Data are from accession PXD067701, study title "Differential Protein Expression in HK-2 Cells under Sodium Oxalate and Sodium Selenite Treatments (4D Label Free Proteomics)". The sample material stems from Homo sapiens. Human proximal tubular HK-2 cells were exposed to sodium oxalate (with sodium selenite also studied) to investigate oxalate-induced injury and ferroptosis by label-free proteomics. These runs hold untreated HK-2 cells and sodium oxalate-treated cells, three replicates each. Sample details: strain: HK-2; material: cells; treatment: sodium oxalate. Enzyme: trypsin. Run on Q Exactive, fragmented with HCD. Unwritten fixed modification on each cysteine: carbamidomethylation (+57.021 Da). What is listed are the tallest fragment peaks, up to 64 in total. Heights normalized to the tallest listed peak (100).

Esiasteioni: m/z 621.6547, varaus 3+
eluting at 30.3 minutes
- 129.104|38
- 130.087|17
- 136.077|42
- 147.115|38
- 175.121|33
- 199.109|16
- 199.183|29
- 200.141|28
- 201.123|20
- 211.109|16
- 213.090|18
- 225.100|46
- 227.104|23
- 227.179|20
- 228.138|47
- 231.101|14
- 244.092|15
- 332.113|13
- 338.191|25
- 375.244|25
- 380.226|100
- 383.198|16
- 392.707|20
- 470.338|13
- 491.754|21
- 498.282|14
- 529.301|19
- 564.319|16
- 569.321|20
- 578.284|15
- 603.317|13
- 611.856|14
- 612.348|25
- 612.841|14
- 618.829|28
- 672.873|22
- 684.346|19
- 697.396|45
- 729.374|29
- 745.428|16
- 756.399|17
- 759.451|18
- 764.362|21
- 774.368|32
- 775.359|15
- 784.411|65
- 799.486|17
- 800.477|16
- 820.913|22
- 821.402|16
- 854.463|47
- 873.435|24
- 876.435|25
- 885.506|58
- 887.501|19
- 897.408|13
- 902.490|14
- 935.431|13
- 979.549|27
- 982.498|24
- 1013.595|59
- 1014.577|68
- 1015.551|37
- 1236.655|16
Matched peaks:
175.12,y1
569.32,y5
684.35,y6
854.46,y8
1236.66,y12
618.83,y12²⁺
383.20,b4-H2O
Likeliest peptide: LGTEPEPDAVGLDSGHIR (leaning, 80%)
Measured neutral mass: 1861.942 Da